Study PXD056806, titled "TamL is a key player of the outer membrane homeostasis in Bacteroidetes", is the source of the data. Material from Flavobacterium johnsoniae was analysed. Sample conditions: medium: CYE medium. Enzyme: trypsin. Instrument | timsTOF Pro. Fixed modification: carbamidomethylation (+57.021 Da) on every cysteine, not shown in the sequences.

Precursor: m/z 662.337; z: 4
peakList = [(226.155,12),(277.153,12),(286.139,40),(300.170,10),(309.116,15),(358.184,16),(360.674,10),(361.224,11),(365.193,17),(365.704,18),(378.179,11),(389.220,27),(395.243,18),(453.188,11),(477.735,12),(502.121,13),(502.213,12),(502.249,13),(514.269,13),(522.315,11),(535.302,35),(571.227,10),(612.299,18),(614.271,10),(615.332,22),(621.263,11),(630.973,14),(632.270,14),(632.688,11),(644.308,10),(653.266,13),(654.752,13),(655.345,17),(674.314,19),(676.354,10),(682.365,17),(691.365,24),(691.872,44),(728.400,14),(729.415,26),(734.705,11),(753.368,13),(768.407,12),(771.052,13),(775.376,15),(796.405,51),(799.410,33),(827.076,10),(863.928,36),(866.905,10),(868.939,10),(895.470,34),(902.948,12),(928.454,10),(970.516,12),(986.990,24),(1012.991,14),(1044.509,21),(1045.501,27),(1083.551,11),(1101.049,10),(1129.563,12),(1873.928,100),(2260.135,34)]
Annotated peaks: 1873.928: y16; 286.139: internal-GLD; 863.928: y15^2+; 799.410: y14^2+; 389.220: b4; 986.990: y17^2+; 691.365: y12^2+; 615.332: y5; 1044.509: y18^2+; 682.365: y12-H2O^2+; 655.345: internal-PEMAIL; 728.400: y6; 753.368: y20^3+; 502.249: y4; 1129.563: y20^2+; 361.224: a4; 1101.049: y19^2+; 300.170: b3-H2O; 928.454: y16-H2O^2+
Proposed peptides: {"VAFAGLDVFESEPKPEMAILMHSK": 0.90}
Mods: none | Chemical formula: C120H188N28O35S2 | Theoretical neutral mass: 2645.3233 Da | Cleavages seen: 11 of 23 | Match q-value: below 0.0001 | Neutral mass: 2645.319 Da | Residues whose order the peaks leave open: V1-A4, S11-E12, P13-A18, M21-K24